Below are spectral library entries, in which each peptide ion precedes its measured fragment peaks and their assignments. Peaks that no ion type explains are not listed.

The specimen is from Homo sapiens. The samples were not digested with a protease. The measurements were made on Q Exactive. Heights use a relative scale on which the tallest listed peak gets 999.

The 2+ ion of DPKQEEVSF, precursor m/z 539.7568
<pre>
mz 120.079 abund 695 "imm F"
mz 166.086 abund 882 "y1"
mz 185.092 abund 115 "a2"
mz 213.087 abund 58 "b2"
mz 253.119 abund 999 "y2"
mz 341.181 abund 92 "b3"
mz 364.167 abund 68 "b6++"
mz 469.242 abund 72 "b4"
mz 598.287 abund 88 "b5"
mz 612.295 abund 202 "PKQEE internal"
mz 709.321 abund 105 "b6-H2O"
mz 727.324 abund 479 "b6"
mz 798.396 abund 157 "a7"
mz 809.375 abund 265 "b7-NH3"
mz 826.400 abund 203 "b7"
</pre>
Reliability: very high, 99%

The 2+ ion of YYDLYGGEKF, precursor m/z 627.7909
<pre>
mz 136.076 abund 999 "imm Y"
mz 166.086 abund 72 "y1"
mz 294.181 abund 110 "y2"
mz 299.139 abund 519 "a2"
mz 327.133 abund 60 "b2"
mz 392.183 abund 62 "YDL internal"
mz 407.155 abund 77 "YGGE internal"
mz 442.160 abund 243 "b3"
mz 537.266 abund 194 "y5"
mz 700.333 abund 229 "y6"
mz 813.407 abund 191 "y7"
mz 928.444 abund 474 "y8"
mz 1091.509 abund 140 "y9"
</pre>
Reliability: very high, 99%

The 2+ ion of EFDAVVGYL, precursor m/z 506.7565
<pre>
mz 132.102 abund 404 "y1"
mz 136.076 abund 999 "imm Y"
mz 159.077 abund 45 "DA-CO internal"
mz 187.071 abund 66 "DA internal"
mz 193.097 abund 309 "GY-CO internal"
mz 221.092 abund 129 "GY internal"
mz 249.124 abund 63 "a2"
mz 259.108 abund 93 "b2-H2O"
mz 263.103 abund 33 "FD internal"
mz 277.119 abund 33 "b2"
mz 286.140 abund 107 "DAV internal"
mz 295.165 abund 184 "y2"
mz 320.161 abund 36 "VGY internal"
mz 334.140 abund 113 "FDA internal"
mz 374.134 abund 287 "b3-H2O"
mz 385.209 abund 36 "DAVV internal"
mz 392.143 abund 99 "b3"
mz 433.208 abund 65 "FDAV internal"
mz 435.185 abund 34 "a4"
mz 445.171 abund 374 "b4-H2O"
mz 463.181 abund 165 "b4"
mz 498.238 abund 33 "precursor-NH3++"
mz 534.256 abund 69 "a5"
mz 544.242 abund 146 "b5-H2O"
mz 562.249 abund 151 "b5"
mz 643.314 abund 33 "b6-H2O"
mz 690.345 abund 30 "a7"
mz 700.330 abund 32 "b7-H2O"
mz 718.342 abund 53 "b7"
</pre>
Reliability: very high, 99%